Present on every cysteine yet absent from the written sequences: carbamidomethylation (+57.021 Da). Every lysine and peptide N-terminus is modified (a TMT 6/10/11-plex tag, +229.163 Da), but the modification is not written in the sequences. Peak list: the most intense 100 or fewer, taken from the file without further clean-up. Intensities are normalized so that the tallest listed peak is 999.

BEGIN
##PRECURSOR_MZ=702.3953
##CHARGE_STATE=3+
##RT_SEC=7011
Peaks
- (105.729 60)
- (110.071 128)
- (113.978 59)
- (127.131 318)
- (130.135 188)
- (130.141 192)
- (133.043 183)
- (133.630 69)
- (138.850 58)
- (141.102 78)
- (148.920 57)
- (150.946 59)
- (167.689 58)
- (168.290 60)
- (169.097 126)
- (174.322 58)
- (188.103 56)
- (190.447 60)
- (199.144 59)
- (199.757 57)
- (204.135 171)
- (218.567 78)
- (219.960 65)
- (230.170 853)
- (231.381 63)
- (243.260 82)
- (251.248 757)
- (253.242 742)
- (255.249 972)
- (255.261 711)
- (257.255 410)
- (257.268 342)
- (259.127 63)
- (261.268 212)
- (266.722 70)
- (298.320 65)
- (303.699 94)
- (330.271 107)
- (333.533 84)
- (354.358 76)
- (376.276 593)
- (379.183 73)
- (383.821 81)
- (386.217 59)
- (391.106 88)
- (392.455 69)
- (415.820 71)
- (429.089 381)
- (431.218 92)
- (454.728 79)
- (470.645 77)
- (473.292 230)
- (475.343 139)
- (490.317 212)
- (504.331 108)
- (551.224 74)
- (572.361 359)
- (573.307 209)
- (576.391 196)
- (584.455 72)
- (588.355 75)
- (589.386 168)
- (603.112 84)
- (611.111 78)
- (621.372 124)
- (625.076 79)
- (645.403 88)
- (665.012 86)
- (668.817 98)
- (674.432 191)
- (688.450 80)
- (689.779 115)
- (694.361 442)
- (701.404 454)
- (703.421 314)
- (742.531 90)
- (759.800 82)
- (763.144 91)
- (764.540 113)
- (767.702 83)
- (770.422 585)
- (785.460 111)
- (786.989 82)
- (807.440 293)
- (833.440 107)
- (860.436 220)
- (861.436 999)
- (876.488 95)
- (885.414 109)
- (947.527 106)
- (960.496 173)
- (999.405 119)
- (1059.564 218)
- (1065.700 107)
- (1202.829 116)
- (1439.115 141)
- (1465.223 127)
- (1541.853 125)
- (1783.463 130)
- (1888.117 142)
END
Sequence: VSGVECVVVANDATVK 99%
Modified residues: only the fixed ones
Molecular formula: C85[13C]8H159N21[15N]2O29S
Mass error: +1.7 ppm
Intensity explained: 27%
Bond coverage: 10 of 15
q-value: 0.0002
From protein: Methylcrotonoyl-CoA carboxylase beta chain, mitochondrial (A0A3Q2CWN8)
Protein positions: 127-142
Species: Cyprinodon variegatus
Precursor neutral mass: 2104.164 Da
Residues the ladder does not order: V1-G3, E5-C6, N11-A13
Explained peaks: 127.131 = reporter ion | 130.135 = reporter ion | 130.141 = reporter ion | 133.043 = Imm-C(cam) | 230.170 = tag ion | 376.276 = y1 | 473.292 = b3 | 475.343 = y2 | 572.361 = b4 | 576.391 = y3 | 833.440 = a6 | 861.436 = b6 | 876.488 = y6 | 947.527 = y7 | 960.496 = b7 | 1059.564 = b8

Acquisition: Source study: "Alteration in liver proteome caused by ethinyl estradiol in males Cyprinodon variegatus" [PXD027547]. Sample source (organism): Cyprinodon variegatus. The study asks how the synthetic estrogen ethinyl estradiol changes the liver proteome of adult male sheepshead minnow. Fish were exposed to 100 ng/L ethinyl estradiol or a DMSO solvent control for 7 days. Five pools per treatment, each of three fish, were labelled in one TMT10-plex set and split into 8 fractions. Experimental condition: run type: fraction series; material: liver; sex: male; TMT mix: 5 ethinyl estradiol 100 ng/L pools and 5 solvent control (DMSO) pools; time: 7 days exposure. Proteins were digested with trypsin. The instrument was LTQ Orbitrap Elite.